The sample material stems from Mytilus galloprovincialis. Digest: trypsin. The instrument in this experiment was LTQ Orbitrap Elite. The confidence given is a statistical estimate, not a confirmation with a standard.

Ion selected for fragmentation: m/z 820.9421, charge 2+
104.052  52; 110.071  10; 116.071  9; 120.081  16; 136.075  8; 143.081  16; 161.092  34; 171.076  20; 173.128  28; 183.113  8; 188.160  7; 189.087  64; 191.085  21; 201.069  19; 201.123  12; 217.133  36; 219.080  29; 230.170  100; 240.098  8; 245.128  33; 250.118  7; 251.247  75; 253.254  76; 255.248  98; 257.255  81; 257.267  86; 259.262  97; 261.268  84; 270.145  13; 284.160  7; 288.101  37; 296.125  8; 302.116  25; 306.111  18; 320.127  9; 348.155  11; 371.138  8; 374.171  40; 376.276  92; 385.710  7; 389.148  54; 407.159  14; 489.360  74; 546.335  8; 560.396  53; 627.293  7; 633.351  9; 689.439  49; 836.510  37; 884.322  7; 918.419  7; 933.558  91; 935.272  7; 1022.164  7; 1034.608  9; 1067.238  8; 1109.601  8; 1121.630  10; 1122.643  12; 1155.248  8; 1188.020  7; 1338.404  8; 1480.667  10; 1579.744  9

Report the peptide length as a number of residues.
A total of 13 residues.

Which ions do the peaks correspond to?
- 376.276: y1
- 489.360: y2
- 560.396: y3
- 689.439: y4
- 836.510: y5
- 933.558: y6
- 1034.608: y7
- 1121.630: y8
- 189.087: b2
- 320.127: b3
- 407.159: b4
- 171.076: b2-18
- 302.116: b3-18
- 389.148: b4-18
- 161.092: a2
- 288.101: internal-SMS-18
- 306.111: internal-SMS
- 348.155: internal-FEA
- 374.171: internal-PFE
- 104.052: M immonium
- 120.081: F immonium
- 230.170: cleaved tag
- 1122.643: y8 isotope

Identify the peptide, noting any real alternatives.
TSMSISTPFEALK[TMT6plex]
Posterior probability: 0.99

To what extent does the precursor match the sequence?
Calculated m/z: 820.9420; error: +0.2 ppm.

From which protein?
Vitellogenin domain-containing protein (MGAL_10B060088, A0A8B6F476), residues 4416 to 4428.

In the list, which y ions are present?
y1, y2, y3, y4, y5, y6, y7 and y8.

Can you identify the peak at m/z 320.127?
At m/z 320.127 the ion is b3, which denotes the first 3 residues (TSM), charge 1+.